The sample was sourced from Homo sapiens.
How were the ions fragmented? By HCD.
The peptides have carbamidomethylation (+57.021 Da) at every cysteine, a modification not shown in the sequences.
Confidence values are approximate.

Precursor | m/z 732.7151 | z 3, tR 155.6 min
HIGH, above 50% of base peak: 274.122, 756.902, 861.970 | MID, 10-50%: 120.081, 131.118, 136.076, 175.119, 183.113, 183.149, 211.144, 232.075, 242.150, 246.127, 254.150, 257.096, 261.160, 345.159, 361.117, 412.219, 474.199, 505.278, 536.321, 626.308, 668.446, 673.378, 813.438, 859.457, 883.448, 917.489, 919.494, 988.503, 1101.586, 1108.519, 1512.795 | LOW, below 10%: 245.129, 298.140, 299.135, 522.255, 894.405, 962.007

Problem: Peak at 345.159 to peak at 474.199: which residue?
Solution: Spacing 129.040 -> glutamate (E), residue mass 129.043.

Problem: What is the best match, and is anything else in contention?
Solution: ICAEPLPSNILEWHYVVR - high, 99%

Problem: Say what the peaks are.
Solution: 136.076 imm. Y, 175.119 y1, 183.149 int PL-CO, 211.144 int PL, 232.075 int CA, 246.127 a2, 274.122 b2, 298.140 int AEP, 299.135 int PSN, 345.159 b3, 361.117 int CAE, 412.219 int LPSN, 474.199 b4, 536.321 y4, 673.378 y5, 756.902 y12²⁺, 813.438 y13²⁺, 859.457 y6, 861.970 y14²⁺, 917.489 y15-H2O²⁺, 962.007 y16²⁺, 988.503 y7, 1101.586 y8, 1512.795 y12

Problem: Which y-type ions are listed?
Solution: y1, y4, y5, y6, y7, y8, y12, y13, y14 and y16.

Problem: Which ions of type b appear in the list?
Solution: b2, b3 and b4.

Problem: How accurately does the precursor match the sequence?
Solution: With a calculated m/z of 732.7139, the error comes to +1.7 ppm.

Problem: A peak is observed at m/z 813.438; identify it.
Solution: m/z 813.438 is due to y13²⁺, that is, the last 13 residues (LPSNILEWHYVVR), charge 2+.